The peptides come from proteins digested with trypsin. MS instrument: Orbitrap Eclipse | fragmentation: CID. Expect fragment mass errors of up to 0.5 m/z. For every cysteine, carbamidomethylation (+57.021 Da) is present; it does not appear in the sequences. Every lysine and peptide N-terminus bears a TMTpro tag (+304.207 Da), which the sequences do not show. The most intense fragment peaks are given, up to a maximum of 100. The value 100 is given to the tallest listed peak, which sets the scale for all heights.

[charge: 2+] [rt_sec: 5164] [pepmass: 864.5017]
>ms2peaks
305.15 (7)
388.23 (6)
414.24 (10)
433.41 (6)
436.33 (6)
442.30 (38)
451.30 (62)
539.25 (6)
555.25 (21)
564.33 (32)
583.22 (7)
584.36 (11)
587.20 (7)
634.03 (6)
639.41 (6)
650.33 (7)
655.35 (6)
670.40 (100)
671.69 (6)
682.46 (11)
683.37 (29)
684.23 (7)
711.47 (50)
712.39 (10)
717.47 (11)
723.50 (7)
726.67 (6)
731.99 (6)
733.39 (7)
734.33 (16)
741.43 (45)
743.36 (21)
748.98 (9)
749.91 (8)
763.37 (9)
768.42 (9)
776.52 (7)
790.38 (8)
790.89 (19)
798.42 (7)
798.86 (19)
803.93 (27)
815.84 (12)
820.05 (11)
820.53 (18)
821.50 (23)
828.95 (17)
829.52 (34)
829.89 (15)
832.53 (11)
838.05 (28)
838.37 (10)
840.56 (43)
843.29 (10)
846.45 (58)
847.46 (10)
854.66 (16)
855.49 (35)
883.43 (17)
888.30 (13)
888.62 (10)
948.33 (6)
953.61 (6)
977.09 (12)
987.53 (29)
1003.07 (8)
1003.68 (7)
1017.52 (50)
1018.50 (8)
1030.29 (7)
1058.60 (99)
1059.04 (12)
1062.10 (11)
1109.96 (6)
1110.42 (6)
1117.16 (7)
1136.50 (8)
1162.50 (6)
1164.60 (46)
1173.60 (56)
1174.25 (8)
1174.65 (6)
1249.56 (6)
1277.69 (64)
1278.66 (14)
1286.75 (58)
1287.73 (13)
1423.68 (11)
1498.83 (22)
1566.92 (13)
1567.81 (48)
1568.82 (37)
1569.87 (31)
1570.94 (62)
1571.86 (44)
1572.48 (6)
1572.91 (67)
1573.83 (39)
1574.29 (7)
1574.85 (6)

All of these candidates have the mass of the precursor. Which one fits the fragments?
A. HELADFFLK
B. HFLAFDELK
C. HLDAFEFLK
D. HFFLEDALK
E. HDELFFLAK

Result: C, HLDAFEFLK. Ion matches (b and y): 11 for A, 8 for B, 19 for C, 8 for D and 5 for E.

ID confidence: very strong, 99%
Assignments: y(1)+ +K 451.30; y(2)+ +L 564.33; y(3)+ +F 711.47; y(4)+ +E 840.56; y(5)+ +F 987.53; y(6)+ +A 1058.60; y(7)+ +D 1173.60; y(8)+ +L 1286.75; b(1)+ +H 442.30; b(2)+ +L 555.25; b(3)+ +D 670.40; b(4)+ +A 741.43; b(5)+ +F 888.62; b(6)+ +E 1017.52; b(7)+ +F 1164.60; b(8)+ +L 1277.69; y(1)-H2O+ 433.41; b(4)-H2O+ 723.50; a(1)+ 414.24; prec-H2O++ 855.49; y(3)+ M+1 712.39; b(6)+ M+1 1018.50; b(8)+ M+1 1278.66; y(8)+ M+1 1287.73